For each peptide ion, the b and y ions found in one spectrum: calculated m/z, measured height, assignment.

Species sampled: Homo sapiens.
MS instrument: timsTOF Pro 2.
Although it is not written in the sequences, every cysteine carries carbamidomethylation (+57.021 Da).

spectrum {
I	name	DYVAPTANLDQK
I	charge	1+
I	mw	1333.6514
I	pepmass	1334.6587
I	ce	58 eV
#, peak_mz, relative abundance, ion
1, 378.166, 0.58, b3
2, 503.282, 0.56, y4
3, 617.325, 0.33, y5
4, 718.341, 0.40, b7
5, 832.384, 0.29, b8
6, 886.463, 1.00, y8
7, 945.468, 0.85, b9
8, 957.500, 0.14, y9
9, 1056.568, 0.14, y10
10, 1060.495, 0.29, b10
11, 1219.632, 0.45, y11
}

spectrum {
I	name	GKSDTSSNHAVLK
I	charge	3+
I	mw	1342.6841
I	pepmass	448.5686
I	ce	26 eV
#, peak_mz, relative abundance, ion
1, 384.722, 0.11, y7^2
2, 428.238, 0.81, y8^2
3, 430.302, 0.09, y4
4, 457.702, 0.41, b9^2
5, 478.762, 1.00, y9^2
6, 493.220, 0.50, b10^2
7, 536.275, 0.56, y10^2
8, 567.361, 0.09, y5
9, 576.262, 0.09, b6
10, 599.297, 0.10, b12^2
11, 663.294, 0.81, b7
12, 777.337, 0.21, b8
13, 855.468, 0.12, y8
}

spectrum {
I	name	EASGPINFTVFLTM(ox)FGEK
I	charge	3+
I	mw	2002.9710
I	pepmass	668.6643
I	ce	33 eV
#, peak_mz, relative abundance, ion
1, 333.177, 0.30, y3
2, 442.193, 0.11, b5
3, 480.245, 0.12, y4
4, 555.277, 0.44, b6
5, 627.281, 0.66, y5
6, 669.320, 0.25, b7
7, 728.328, 0.77, y6
8, 816.389, 0.32, b8
9, 841.412, 0.35, y7
10, 917.436, 0.23, b9
11, 988.481, 1.00, y8
12, 1016.505, 0.22, b10
13, 1087.549, 0.23, y9
14, 1163.573, 0.53, b11
15, 1188.597, 0.10, y10
16, 1335.665, 0.53, y11
}

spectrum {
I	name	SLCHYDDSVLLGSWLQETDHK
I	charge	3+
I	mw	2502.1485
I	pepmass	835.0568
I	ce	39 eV
#, peak_mz, relative abundance, ion
1, 361.154, 0.59, b3
2, 595.761, 1.00, b10^2
3, 600.786, 0.52, y10^2
4, 629.289, 0.41, y5
5, 657.328, 0.49, y11^2
6, 724.330, 0.59, b13^2
7, 757.348, 0.71, y6
8, 870.432, 0.42, y7
9, 978.362, 0.41, b8
10, 1072.008, 0.16, y18^2
11, 1077.431, 0.41, b9
12, 1143.543, 0.36, y9
13, 1190.515, 0.51, b10
14, 1200.564, 0.42, y10
15, 1303.599, 0.14, b11
16, 1313.648, 0.64, y11
}

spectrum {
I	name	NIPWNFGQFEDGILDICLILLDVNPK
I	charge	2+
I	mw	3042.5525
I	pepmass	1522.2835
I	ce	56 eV
#, peak_mz, relative abundance, ion
1, 457.277, 0.60, y4
2, 572.304, 0.50, y5
3, 685.388, 0.50, y6
4, 772.378, 0.23, b6
5, 798.472, 0.21, y7
6, 957.458, 0.21, b8
7, 1184.671, 0.21, y10
8, 1518.701, 0.23, b13
9, 1525.866, 1.00, y13
}

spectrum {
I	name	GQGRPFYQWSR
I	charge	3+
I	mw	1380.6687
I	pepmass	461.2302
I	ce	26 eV
#, peak_mz, relative abundance, ion
1, 399.210, 0.32, b4
2, 448.230, 0.42, y3
3, 492.240, 0.99, y7^2
4, 570.291, 0.28, y8^2
5, 576.289, 0.52, y4
6, 598.802, 1.00, y9^2
7, 643.331, 0.16, b6
8, 739.352, 0.43, y5
9, 806.394, 0.34, b7
10, 934.453, 0.07, b8
11, 983.473, 0.41, y7
}

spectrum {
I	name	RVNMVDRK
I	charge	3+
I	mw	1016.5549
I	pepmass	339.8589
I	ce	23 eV
#, peak_mz, relative abundance, ion
1, 256.177, 0.26, b2
2, 303.214, 0.09, y2
3, 370.220, 1.00, b3
4, 418.241, 0.55, y3
5, 431.234, 0.64, y7^2
6, 501.260, 0.35, b4
7, 517.309, 0.72, y4
8, 648.350, 0.22, y5
}

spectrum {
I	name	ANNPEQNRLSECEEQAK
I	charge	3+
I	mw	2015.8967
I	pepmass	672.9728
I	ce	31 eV
#, peak_mz, relative abundance, ion
1, 300.130, 0.38, b3
2, 346.208, 0.24, y3
3, 447.187, 0.17, y7^2
4, 475.251, 0.55, y4
5, 519.260, 0.40, b9^2
6, 526.226, 0.32, b5
7, 604.294, 0.40, y5
8, 625.296, 0.30, y10^2
9, 682.317, 0.44, y11^2
10, 746.346, 0.08, y12^2
11, 764.324, 0.38, y6
12, 810.868, 0.09, y13^2
13, 859.394, 1.00, y14^2
14, 893.367, 0.35, y7
15, 916.416, 0.99, y15^2
16, 924.428, 0.08, b8
17, 980.399, 0.08, y8
}

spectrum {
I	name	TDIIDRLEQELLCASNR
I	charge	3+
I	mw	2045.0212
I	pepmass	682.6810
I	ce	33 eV
#, peak_mz, relative abundance, ion
1, 330.166, 0.29, b3
2, 376.194, 0.15, y3
3, 443.250, 0.55, b4
4, 542.785, 0.48, b9^2
5, 607.262, 1.00, y5
6, 607.307, 0.42, b10^2
7, 714.378, 0.26, b6
8, 720.346, 0.73, y6
9, 802.396, 0.14, y13^2
10, 833.430, 0.66, y7
11, 858.939, 0.26, y14^2
12, 915.481, 0.49, y15^2
13, 956.505, 0.12, b8
14, 972.994, 0.94, y16^2
15, 1213.606, 0.90, b10
16, 1326.690, 0.50, b11
}

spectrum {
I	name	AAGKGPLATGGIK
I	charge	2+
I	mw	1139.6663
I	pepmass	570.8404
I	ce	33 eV
#, peak_mz, relative abundance, ion
1, 317.218, 0.51, y3
2, 374.240, 0.61, y4
3, 385.219, 0.30, b5
4, 475.287, 0.31, y5
5, 482.272, 0.42, b6
6, 546.325, 0.50, y6
7, 595.356, 0.69, b7
8, 659.409, 0.26, y7
9, 666.393, 0.24, b8
10, 756.461, 0.79, y8
11, 813.483, 1.00, y9
12, 824.462, 0.50, b10
13, 881.484, 0.25, b11
14, 998.599, 0.63, y11
}

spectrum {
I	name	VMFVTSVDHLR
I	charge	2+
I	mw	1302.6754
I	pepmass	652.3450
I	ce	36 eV
#, peak_mz, relative abundance, ion
1, 378.185, 0.14, b3
2, 425.262, 0.57, y3
3, 540.289, 0.38, y4
4, 578.301, 0.07, b5
5, 639.357, 0.27, y5
6, 726.389, 0.50, y6
7, 827.437, 1.00, y7
8, 926.505, 0.06, y8
9, 1073.574, 0.61, y9
}

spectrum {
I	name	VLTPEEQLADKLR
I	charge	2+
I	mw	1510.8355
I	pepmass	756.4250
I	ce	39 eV
#, peak_mz, relative abundance, ion
1, 213.160, 0.26, b2
2, 288.203, 0.21, y2
3, 314.207, 0.25, b3
4, 411.260, 0.28, b4
5, 416.298, 1.00, y3
6, 531.325, 0.41, y4
7, 540.303, 0.23, b5
8, 602.362, 0.41, y5
9, 669.345, 0.15, b6
10, 715.446, 0.59, y6
11, 797.404, 0.30, b7
12, 843.505, 0.57, y7
13, 910.488, 0.20, b8
14, 972.547, 0.14, y8
15, 981.525, 0.06, b9
16, 1096.552, 0.23, b10
17, 1101.590, 0.22, y9
18, 1198.643, 0.38, y10
19, 1299.690, 0.11, y11
20, 1337.731, 0.26, b12
}

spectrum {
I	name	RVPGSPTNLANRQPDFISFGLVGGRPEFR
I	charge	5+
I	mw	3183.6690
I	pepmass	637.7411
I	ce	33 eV
#, peak_mz, relative abundance, ion
1, 322.187, 0.23, y2
2, 410.251, 0.07, b4
3, 459.251, 0.30, y8^2
4, 497.277, 0.14, b10^2
5, 497.283, 0.57, b5
6, 544.304, 0.22, y10^2
7, 617.838, 0.61, y11^2
8, 661.354, 1.00, y12^2
9, 696.379, 0.17, b13^2
10, 717.896, 0.14, y13^2
11, 802.419, 0.23, b15^2
12, 809.426, 0.52, b8
13, 875.953, 0.27, b16^2
14, 897.470, 0.07, y16^2
}

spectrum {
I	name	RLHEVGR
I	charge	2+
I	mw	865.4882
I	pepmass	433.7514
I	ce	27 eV
#, peak_mz, relative abundance, ion
1, 331.209, 0.60, y3
2, 407.251, 0.10, b3
3, 460.251, 0.21, y4
4, 536.294, 0.55, b4
5, 597.310, 0.56, y5
6, 635.362, 0.09, b5
7, 692.384, 0.58, b6
8, 710.394, 1.00, y6
}